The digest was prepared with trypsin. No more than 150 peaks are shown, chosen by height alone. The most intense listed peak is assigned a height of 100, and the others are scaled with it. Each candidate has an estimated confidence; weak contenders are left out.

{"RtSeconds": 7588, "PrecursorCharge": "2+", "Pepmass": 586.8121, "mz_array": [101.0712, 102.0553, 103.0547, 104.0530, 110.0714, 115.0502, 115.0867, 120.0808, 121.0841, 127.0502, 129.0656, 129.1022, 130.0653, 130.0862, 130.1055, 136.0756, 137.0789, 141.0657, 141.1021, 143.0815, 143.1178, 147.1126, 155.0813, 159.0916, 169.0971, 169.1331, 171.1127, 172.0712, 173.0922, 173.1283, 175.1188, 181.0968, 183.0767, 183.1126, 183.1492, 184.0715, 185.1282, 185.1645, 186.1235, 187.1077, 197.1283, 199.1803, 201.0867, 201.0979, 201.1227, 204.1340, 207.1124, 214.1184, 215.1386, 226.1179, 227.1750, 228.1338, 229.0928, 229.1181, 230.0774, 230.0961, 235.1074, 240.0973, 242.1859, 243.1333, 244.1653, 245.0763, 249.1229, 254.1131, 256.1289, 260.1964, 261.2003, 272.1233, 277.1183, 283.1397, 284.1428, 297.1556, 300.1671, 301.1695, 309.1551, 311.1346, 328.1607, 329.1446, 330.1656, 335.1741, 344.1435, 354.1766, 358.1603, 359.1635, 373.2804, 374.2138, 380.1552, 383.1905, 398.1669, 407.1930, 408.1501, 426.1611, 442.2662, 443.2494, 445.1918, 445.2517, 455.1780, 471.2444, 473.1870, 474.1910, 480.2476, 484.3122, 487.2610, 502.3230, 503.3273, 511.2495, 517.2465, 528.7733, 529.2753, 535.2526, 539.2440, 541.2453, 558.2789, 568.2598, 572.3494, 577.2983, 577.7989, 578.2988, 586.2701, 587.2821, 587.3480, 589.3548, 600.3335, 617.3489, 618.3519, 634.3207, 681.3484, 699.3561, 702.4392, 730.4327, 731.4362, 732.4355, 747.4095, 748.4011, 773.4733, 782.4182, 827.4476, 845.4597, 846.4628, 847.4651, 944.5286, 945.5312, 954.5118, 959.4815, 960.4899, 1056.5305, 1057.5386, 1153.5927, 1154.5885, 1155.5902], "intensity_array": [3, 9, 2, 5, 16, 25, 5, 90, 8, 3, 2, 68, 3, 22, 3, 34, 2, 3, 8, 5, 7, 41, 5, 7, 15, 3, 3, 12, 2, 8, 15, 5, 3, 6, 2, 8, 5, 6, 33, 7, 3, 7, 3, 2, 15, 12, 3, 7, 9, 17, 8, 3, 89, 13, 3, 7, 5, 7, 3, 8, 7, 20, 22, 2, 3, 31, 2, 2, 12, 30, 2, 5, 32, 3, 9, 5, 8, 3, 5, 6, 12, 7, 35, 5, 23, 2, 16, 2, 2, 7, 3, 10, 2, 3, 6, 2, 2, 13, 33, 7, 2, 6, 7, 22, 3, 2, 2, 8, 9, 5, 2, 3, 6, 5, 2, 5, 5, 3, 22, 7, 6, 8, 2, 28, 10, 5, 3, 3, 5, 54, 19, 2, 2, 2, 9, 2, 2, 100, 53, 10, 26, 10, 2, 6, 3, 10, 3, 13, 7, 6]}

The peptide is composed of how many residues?
11 residues long.

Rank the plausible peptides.
GGNVDLDELLK, probability 0.99

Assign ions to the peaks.
147.1126,y1+ +K
260.1964,y2+ +L
373.2804,y3+ +L
502.3230,y4+ +E
617.3489,y5+ +D
730.4327,y6+ +L
845.4597,y7+ +D
944.5286,y8+ +V
115.0502,b2+ +GG
229.0928,b3+ +N
328.1607,b4+ +V
129.1022,y1-H2O+
130.0862,y1-NH3+
242.1859,y2-H2O+
484.3122,y4-H2O+
827.4476,y7-H2O+
311.1346,b4-NH3+
426.1611,b5-NH3+
539.2440,b6-NH3+
201.0979,a3+
300.1671,a4+
329.1446,internal NVD
344.1435,internal DLD
358.1603,internal LDE
471.2444,internal LDEL
473.1870,internal DLDE
102.0553,imm E
130.1055,y1-H2O+ M+1
230.0961,b3+ M+1
261.2003,y2+ M+1
301.1695,a4+ M+1
359.1635,internal LDE M+1
474.1910,internal DLDE M+1
503.3273,y4+ M+1
618.3519,y5+ M+1
731.4362,y6+ M+1
732.4355,y6+ M+2
846.4628,y7+ M+1
847.4651,y7+ M+2
945.5312,y8+ M+1

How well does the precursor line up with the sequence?
Theoretical m/z 586.8115; mass error +1.0 ppm.